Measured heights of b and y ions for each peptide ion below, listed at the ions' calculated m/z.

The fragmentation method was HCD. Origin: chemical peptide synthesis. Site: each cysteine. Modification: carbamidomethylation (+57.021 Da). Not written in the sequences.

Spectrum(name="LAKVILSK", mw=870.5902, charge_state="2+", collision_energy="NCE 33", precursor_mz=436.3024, productMz=[758.513, 725.492, 687.476, 638.460, 559.381, 525.376, 460.313, 412.292, 379.760, 347.229, 344.242, 313.223, 234.145, 185.128, 147.113], int=[61, 2, 73, 9, 100, 32, 71, 48, 37, 65, 41, 12, 85, 27, 53], ann=["y(7)+", "b(7)+", "y(6)+", "b(6)+", "y(5)+", "b(5)+", "y(4)+", "b(4)+", "y(7)++", "y(3)+", "y(6)++", "b(3)+", "y(2)+", "b(2)+", "y(1)+"])

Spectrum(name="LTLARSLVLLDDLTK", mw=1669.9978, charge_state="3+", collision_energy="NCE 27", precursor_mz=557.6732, productMz=[1310.768, 967.630, 916.535, 854.546, 817.467, 779.464, 755.477, 728.940, 704.383, 672.398, 642.393, 636.880, 591.298, 484.319, 476.271, 427.777, 409.237, 378.242, 361.245, 352.695, 248.160, 215.139, 147.113], int=[1, 7, 6, 23, 26, 50, 15, 100, 29, 18, 4, 1, 18, 2, 4, 5, 5, 4, 3, 3, 2, 13, 2], ann=["b(12)+", "b(9)+", "y(8)+", "b(8)+", "y(7)+", "y(14)++", "b(7)+", "y(13)++", "y(6)+", "y(12)++", "b(6)+", "y(11)++", "y(5)+", "b(9)++", "y(4)+", "b(8)++", "y(7)++", "b(7)++", "y(3)+", "y(6)++", "y(2)+", "b(2)+", "y(1)+"])

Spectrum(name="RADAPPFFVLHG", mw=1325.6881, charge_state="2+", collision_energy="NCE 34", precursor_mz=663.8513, productMz=[1114.604, 1001.520, 984.530, 913.493, 902.452, 755.383, 626.335, 511.262, 501.264, 451.730, 425.251, 414.210, 378.195, 343.172, 326.182, 304.661, 213.098], int=[53, 39, 4, 3, 46, 45, 6, 4, 6, 17, 4, 13, 7, 31, 22, 14, 100], ann=["b(10)+", "b(9)+", "y(9)+", "y(8)+", "b(8)+", "b(7)+", "b(11)++", "b(5)+", "b(9)++", "b(8)++", "y(4)+", "b(4)+", "b(7)++", "b(3)+", "y(3)+", "b(6)++", "y(2)+"])

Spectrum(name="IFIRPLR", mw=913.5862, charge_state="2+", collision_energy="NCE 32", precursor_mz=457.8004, productMz=[801.509, 740.482, 654.441, 627.398, 541.357, 530.345, 401.258, 385.256, 374.244, 327.724, 288.203, 271.182, 261.160, 175.119], int=[9, 40, 13, 6, 7, 28, 41, 74, 3, 25, 3, 7, 63, 100], ann=["y(6)+", "b(6)+", "y(5)+", "b(5)+", "y(4)+", "b(4)+", "y(6)++", "y(3)+", "b(3)+", "y(5)++", "y(2)+", "y(4)++", "b(2)+", "y(1)+"])

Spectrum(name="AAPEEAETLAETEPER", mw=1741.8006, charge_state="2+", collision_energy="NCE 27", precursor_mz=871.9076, productMz=[1600.734, 1503.681, 1374.638, 1245.596, 1174.559, 1112.511, 1045.516, 983.468, 944.468, 912.431, 836.389, 831.384, 800.870, 799.347, 760.347, 752.344, 698.299, 631.305, 569.257, 530.257, 498.219, 401.214, 369.177, 240.134, 175.119, 143.081], int=[3, 4, 12, 18, 19, 1, 26, 2, 19, 5, 3, 46, 100, 4, 24, 5, 6, 16, 6, 10, 6, 25, 3, 1, 4, 2], ann=["y(14)+", "y(13)+", "y(12)+", "y(11)+", "y(10)+", "b(11)+", "y(9)+", "b(10)+", "y(8)+", "b(9)+", "y(15)++", "y(7)+", "y(14)++", "b(8)+", "y(6)+", "y(13)++", "b(7)+", "y(5)+", "b(6)+", "y(4)+", "b(5)+", "y(3)+", "b(4)+", "b(3)+", "y(1)+", "b(2)+"])

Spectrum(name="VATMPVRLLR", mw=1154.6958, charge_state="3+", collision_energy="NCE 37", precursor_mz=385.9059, productMz=[884.550, 753.509, 656.457, 528.821, 493.302, 442.779, 401.287, 377.258, 288.203, 175.119, 171.113], int=[2, 17, 2, 49, 41, 21, 16, 52, 10, 100, 23], ann=["y(7)+", "y(6)+", "y(5)+", "y(9)++", "y(8)++", "y(7)++", "y(3)+", "y(6)++", "y(2)+", "y(1)+", "b(2)+"])

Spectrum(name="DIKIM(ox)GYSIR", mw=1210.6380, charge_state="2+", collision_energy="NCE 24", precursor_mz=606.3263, productMz=[1037.534, 983.534, 855.439, 837.417, 742.355, 617.333, 595.320, 548.813, 538.298, 492.271, 470.297, 428.223, 375.235, 357.213, 229.118, 175.119], int=[1, 8, 38, 2, 32, 7, 18, 100, 2, 98, 20, 1, 5, 8, 4, 5], ann=["b(9)+", "y(8)+", "y(7)+", "b(7)+", "y(6)+", "b(5)+", "y(5)+", "y(9)++", "y(4)+", "y(8)++", "b(4)+", "y(7)++", "y(3)+", "b(3)+", "b(2)+", "y(1)+"])

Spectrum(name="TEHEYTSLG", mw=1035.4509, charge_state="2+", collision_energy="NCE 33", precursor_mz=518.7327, productMz=[848.342, 761.310, 660.262, 497.199, 424.675, 381.159, 368.156, 330.635, 276.155, 249.103, 231.098, 189.123], int=[78, 32, 76, 100, 4, 3, 50, 1, 6, 4, 4, 74], ann=["b(7)+", "b(6)+", "b(5)+", "b(4)+", "b(7)++", "b(6)++", "b(3)+", "b(5)++", "y(3)+", "b(4)++", "b(2)+", "y(2)+"])